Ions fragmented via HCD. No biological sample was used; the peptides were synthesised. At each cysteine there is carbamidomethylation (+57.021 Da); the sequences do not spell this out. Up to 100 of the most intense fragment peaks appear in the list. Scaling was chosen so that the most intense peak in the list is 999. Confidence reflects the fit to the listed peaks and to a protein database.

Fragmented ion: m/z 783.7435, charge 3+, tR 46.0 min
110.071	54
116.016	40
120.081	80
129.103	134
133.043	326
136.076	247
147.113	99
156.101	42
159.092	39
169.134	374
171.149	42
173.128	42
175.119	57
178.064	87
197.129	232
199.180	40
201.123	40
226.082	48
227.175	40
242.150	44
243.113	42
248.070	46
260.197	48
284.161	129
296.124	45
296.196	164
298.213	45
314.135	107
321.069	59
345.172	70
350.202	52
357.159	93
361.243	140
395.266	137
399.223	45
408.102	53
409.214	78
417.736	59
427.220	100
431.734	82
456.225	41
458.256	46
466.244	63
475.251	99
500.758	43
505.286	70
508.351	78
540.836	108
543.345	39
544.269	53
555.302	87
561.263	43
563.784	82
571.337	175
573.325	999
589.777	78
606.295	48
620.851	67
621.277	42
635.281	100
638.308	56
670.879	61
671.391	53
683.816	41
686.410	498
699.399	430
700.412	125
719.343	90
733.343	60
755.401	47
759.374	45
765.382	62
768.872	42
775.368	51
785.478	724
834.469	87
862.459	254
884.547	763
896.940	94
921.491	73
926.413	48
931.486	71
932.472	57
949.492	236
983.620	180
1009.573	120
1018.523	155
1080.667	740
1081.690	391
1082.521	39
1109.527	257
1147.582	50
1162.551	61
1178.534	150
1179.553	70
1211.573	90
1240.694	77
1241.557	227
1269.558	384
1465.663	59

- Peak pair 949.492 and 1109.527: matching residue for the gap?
  The spacing of 160.035 matches cysteine (C) with carbamidomethylation, whose residue mass is 160.031.

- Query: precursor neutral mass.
  Take the m/z, subtract 1.00728, multiply what remains by 3, and you get 2348.209 Da.

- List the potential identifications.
  - MGRLLQYSCCPVVVLPDTLK | 0.99

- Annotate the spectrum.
  147.11: y_1, 260.20: y_2, 361.24: y_3, 573.33: y_5, 686.41: y_6, 785.48: y_7, 884.55: y_8, 983.62: y_9, 1080.67: y_10, 540.84: y_10++, 1240.69: y_11, 620.85: y_11++, 345.17: b_3, 458.26: b_4, 571.34: b_5, 699.40: b_6, 350.20: b_6++, 862.46: b_7, 431.73: b_7++, 949.49: b_8, 475.25: b_8++, 1109.53: b_9, 1269.56: b_10, 635.28: b_10++, 683.82: b_11++, 1465.66: b_12, 733.34: b_12++, 129.10: y_1-H2O, 931.49: b_8-H2O, 932.47: b_8-NH3, 466.24: b_8-H2O++, 543.35: a_5, 834.47: a_7, 1241.56: a_10, 169.13: int PV-CO, 197.13: int PV, 199.18: int LL-CO, 227.18: int LL, 242.15: int LQ, 248.07: int SC, 296.12: int PDT-H2O, 296.20: int PVV, 298.21: int VVV, 314.14: int PDT, 321.07: int CC, 357.16: int CPV, 395.27: int PVVV, 408.10: int SCC, 427.22: int LPDT, 456.23: int CPVV, 508.35: int PVVVL, 133.04: imm C(cam), 136.08: imm Y

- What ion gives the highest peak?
  The annotation at m/z 573.325 is y_5, which stands for the last 5 residues (PDTLK), charge 1+.